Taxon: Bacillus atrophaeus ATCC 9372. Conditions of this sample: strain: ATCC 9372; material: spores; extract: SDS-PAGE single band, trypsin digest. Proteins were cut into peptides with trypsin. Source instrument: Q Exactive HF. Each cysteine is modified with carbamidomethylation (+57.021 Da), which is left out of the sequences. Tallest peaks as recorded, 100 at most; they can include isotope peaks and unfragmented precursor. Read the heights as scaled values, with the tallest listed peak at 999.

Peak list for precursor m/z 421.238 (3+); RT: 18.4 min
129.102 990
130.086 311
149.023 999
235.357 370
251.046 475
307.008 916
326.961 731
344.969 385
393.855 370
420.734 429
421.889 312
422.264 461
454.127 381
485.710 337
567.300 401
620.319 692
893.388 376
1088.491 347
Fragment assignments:
- y1-H2O+, 129.102
- y1-NH3+, 130.086
- y10++, 567.300
- y5+, 620.319
Matches:
  KAESLIEKESK - low